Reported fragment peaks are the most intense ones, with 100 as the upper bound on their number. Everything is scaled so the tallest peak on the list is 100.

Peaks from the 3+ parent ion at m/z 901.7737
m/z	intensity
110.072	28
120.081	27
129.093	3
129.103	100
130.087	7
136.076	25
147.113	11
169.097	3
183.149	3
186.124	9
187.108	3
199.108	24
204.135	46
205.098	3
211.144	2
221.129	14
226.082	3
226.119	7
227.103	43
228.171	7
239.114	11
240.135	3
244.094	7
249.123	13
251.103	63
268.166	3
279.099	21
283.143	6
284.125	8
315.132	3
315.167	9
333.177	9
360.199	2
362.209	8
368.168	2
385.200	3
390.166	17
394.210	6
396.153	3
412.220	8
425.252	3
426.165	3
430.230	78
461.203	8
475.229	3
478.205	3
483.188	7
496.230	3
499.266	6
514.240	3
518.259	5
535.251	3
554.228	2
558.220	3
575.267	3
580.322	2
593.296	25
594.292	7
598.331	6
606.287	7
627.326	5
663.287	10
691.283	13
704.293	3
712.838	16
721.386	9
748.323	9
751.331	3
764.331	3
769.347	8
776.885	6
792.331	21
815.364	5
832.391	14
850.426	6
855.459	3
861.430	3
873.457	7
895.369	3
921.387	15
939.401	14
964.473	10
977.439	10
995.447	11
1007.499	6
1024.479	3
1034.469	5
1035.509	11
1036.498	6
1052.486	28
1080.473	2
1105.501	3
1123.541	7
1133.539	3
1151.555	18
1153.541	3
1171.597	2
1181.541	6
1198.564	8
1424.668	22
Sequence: DYFGAHTFLVKPEYANEKYPEGK, high, 99%
PTMs: none
Theoretical neutral mass: 2702.3017 Da
Matched intensity: 82%
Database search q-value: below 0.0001
Protein: 6-phosphogluconate dehydrogenase, decarboxylating (ppm-2, Q7SFZ4)
Organism: Neurospora crassa
Residues the ladder does not order: D1-Y2, P12-E13
Peak identities: {"110.072": "imm H", "120.081": "imm F", "129.103": "y1-18", "130.087": "y1-17", "136.076": "imm Y", "147.113": "y1", "186.124": "y2-18", "187.108": "y2-17", "199.108": "internal PE-28", "204.135": "y2", "205.098": "internal FG", "221.129": "internal TF-28", "226.082": "internal NE-18", "227.103": "internal PE", "228.171": "internal VK", "239.114": "internal HT", "244.094": "internal NE", "249.123": "internal TF", "251.103": "a2", "279.099": "b2", "284.125": "internal PEG", "315.132": "internal ANE", "315.167": "y3-18", "333.177": "y3", "362.209": "internal TFL", "390.166": "internal PEY", "412.220": "y4-18", "426.165": "b3", "430.230": "y4", "461.203": "b8-18^2", "483.188": "b4", "499.266": "internal HTFL", "518.259": "y9^2", "535.251": "internal NEKY", "554.228": "b5", "593.296": "y5", "663.287": "a6", "691.283": "b6", "704.293": "internal PEYANE", "712.838": "y12^2", "721.386": "y6", "764.331": "a7", "776.885": "y13^2", "792.331": "b7", "850.426": "y7", "921.387": "b8-18", "939.401": "b8", "964.473": "y8", "1034.469": "b9-18", "1035.509": "y9", "1052.486": "b9", "1133.539": "b10-18", "1151.555": "b10", "1181.541": "y10-17", "1198.564": "y10", "1424.668": "y12"}

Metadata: The biological source of the sample is Neurospora crassa. Recorded for this sample: strain: FGSC 2489; genotype: wild type; medium: Vogel's salts, pre-grown on 2% sucrose; treatment: cellobiose; dose: 0.5%; time: 2 minute. enzyme=trypsin. Source instrument: Q Exactive.